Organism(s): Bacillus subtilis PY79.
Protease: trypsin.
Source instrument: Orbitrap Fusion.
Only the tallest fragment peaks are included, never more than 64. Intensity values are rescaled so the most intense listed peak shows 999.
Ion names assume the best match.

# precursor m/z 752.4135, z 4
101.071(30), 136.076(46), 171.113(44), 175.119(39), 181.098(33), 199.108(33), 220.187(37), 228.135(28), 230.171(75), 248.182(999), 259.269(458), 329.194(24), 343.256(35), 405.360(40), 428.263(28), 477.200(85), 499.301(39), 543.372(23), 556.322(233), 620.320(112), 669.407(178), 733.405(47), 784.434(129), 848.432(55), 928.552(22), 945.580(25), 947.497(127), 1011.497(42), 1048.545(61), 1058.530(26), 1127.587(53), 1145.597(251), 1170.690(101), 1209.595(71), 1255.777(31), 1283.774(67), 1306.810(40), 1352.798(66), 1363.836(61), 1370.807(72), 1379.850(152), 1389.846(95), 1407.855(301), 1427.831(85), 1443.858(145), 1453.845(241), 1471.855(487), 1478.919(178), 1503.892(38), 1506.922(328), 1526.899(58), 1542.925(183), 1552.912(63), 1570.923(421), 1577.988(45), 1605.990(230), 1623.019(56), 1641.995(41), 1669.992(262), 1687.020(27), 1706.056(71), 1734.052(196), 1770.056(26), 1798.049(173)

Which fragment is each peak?
101.07 imm(Q)
136.08 imm(Y)
175.12 y1
228.14 int(GAV)
230.17 whole tag
329.19 y3-64
343.26 b1
428.26 y4-64
477.20 int(PTYD)
499.30 y5-64
543.37 b3
556.32 y6-64
620.32 y6
669.41 y7-64
733.41 y7
784.43 y8-64
848.43 y8
928.55 b6-17
945.58 b6
947.50 y9-64
1011.50 y9
1048.55 y10-64
1145.60 y11-64
1170.69 b8
1209.60 y11
1255.78 a9
1283.77 b9
1306.81 b10-64
1352.80 b10-18
1370.81 b10
1407.86 b11-64
1443.86 a11
1453.85 b11-18
1471.86 b11
1506.92 b12-64
1542.93 a12
1552.91 b12-18
1570.92 b12
1605.99 b13-64
1642.00 a13
1669.99 b13
1734.05 b14-64
1770.06 a14
1798.05 b14

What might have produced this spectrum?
{"(tmt)-LSLM(ox)VRPQLSTVVQPTYDIGAVAM(ox)R": 0.99}

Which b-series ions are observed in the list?
b1, b3, b6, b8, b9, b10, b11, b12, b13 and b14.

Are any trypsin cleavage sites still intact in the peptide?
Missed cleavages: none.

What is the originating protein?
Catabolite control protein A (ccpA, P25144), residues 280 to 304.